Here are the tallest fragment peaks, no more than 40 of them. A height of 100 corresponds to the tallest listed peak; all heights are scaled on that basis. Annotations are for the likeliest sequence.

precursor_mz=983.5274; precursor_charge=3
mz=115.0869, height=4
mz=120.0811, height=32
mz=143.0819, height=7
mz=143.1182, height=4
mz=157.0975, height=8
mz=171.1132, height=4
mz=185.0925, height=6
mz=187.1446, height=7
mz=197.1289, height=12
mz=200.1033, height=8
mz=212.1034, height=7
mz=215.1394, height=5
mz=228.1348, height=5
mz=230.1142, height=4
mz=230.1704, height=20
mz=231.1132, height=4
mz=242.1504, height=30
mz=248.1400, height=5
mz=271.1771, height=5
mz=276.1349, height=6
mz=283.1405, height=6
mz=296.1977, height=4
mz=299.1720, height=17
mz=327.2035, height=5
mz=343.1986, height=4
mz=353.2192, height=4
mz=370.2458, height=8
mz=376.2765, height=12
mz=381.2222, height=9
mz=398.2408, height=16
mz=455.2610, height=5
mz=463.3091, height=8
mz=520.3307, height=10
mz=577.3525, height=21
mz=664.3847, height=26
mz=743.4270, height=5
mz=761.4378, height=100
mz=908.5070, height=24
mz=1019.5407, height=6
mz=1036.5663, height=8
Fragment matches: 115.09 (a2), 120.08 (immonium F), 143.08 (b2), 143.12 (internal-AV-CO), 157.10 (internal-VG), 171.11 (internal-AV), 185.09 (internal-PS), 187.14 (internal-TL-CO), 197.13 (internal-TL-H2O), 200.10 (internal-AQ), 212.10 (internal-QT-H2O), 215.14 (internal-TL), 230.11 (internal-QT), 230.17 (whole tag), 242.15 (b3), 248.14 (internal-QF-CO), 276.13 (internal-QF), 327.20 (internal-AVVG), 343.20 (internal-QTL), 370.25 (a5), 376.28 (y1), 381.22 (y6^2+), 398.24 (b5), 463.31 (y2), 520.33 (y3), 577.35 (y4), 664.38 (y5), 743.43 (y6-H2O), 761.44 (y6), 908.51 (y7), 1019.54 (y8-NH3), 1036.57 (y8)
Ranking:
1) AAVVGVGIDNNTLAGFAQTLQFPSGGSK[+229.1629] (0.90)
Modifications: a TMT 6/10/11-plex tag on K28 | Mass error: -0.1 ppm | Protein match: AT02348p (UQCR-C2, Q9VV75) | Taxon: Drosophila melanogaster | Neutral mass: 2947.560 Da | Order not shown by the fragments: V4-G5, V6-L20

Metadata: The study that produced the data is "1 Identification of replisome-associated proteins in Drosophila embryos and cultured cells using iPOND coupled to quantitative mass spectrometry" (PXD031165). Source species: Drosophila melanogaster. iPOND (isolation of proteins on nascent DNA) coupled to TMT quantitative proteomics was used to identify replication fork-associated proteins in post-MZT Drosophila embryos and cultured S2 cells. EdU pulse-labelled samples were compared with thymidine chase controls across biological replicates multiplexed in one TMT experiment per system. Sample details: extract: iPOND streptavidin pull-down of EdU-labelled nascent chromatin; multiplexed conditions: EdU pulse and thymidine chase replicates. The proteins had been digested by trypsin. Dissociation method: HCD.